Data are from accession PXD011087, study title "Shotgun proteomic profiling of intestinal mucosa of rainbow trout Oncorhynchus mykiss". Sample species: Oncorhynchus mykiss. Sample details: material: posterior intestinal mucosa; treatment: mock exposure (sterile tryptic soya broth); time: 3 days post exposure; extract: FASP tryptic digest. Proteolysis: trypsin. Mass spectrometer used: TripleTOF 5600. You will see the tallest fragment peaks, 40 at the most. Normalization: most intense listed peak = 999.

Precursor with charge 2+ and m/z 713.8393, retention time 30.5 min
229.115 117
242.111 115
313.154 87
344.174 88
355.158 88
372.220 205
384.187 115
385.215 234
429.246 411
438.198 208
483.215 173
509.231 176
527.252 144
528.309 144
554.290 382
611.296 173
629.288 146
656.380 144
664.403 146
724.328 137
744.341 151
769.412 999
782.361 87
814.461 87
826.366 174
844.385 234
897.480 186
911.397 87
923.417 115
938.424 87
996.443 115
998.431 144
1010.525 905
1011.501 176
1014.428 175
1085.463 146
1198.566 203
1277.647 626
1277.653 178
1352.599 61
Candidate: VELSSETSC[Carbamidomethyl]SVTK 90%
PTMs: carbamidomethylation on C9 | Chemical formula: C57H99N15O25S | Error: -1.2 ppm | Explained intensity: 7% | Backbone bonds with an ion: 5 of 12
Peak labels:
229.115 117 b2
242.111 115 ?
313.154 87 ?
344.174 88 ?
355.158 88 ?
372.220 205 ?
384.187 115 ?
385.215 234 ?
429.246 411 ?
438.198 208 ?
483.215 173 ?
509.231 176 ?
527.252 144 ?
528.309 144 ?
554.290 382 ?
611.296 173 ?
629.288 146 ?
656.380 144 ?
664.403 146 ?
724.328 137 ?
744.341 151 ?
769.412 999 ?
782.361 87 y7
814.461 87 ?
826.366 174 ?
844.385 234 ?
897.480 186 ?
911.397 87 y8
923.417 115 ?
938.424 87 ?
996.443 115 ?
998.431 144 y9
1010.525 905 ?
1011.501 176 ?
1014.428 175 ?
1085.463 146 y10
1198.566 203 ?
1277.647 626 ?
1277.653 178 ?
1352.599 61 ?